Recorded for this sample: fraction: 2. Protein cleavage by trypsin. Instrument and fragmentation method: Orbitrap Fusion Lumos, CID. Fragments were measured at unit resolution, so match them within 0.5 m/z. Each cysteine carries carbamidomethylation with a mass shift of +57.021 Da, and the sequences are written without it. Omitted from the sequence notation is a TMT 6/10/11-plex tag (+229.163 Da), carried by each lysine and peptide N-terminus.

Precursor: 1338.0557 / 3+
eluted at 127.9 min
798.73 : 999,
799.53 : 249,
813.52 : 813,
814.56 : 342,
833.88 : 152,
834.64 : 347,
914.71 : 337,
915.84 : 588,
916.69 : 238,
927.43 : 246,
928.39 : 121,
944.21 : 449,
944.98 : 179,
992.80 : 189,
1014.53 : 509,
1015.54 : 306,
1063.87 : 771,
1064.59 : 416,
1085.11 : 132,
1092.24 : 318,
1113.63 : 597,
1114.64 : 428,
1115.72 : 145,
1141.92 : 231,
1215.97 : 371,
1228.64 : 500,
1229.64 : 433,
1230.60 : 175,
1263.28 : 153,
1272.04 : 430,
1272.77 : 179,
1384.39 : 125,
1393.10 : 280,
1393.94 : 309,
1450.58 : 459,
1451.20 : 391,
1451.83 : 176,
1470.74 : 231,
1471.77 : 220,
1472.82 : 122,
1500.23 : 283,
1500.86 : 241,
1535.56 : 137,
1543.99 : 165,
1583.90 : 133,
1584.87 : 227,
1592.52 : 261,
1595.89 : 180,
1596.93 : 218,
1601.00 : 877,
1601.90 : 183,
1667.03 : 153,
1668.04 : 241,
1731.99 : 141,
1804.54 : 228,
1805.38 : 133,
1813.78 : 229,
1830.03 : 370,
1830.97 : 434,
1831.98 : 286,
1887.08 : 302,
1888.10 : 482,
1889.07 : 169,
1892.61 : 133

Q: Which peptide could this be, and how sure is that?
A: LITKPQNLNDAYGPPSNFLEIDVSNPQTVGVGR
Probability correct: 99%
Alternatives: none found

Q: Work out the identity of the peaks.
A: b10++ (798.73); y8 (813.52); y8 13C (814.56); b4 (914.71); b12++ (915.84); y9 (927.43); y9 13C (928.39); b13++ (944.21); b14++ (992.80); y10 (1014.53); y10 13C (1015.54); y20++ (1063.87); b16++ (1085.11); y21++ (1092.24); y11 (1113.63); y11 13C (1114.64); b17++ (1141.92); y12 (1228.64); y12 13C (1229.64); b19++ (1272.04); b21++ (1393.10); b22++ (1450.58); y14 (1470.74); y14 13C (1471.77); b23++ (1500.23); y15 (1583.90); b10 (1595.89); b10 13C (1596.93); b11 (1667.03); b12 (1830.03); b12 13C (1830.97); b13 (1887.08)

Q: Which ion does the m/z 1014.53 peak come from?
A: Identity of m/z 1014.53: y10 - the last 10 residues (SNPQTVGVGR), charge 1+.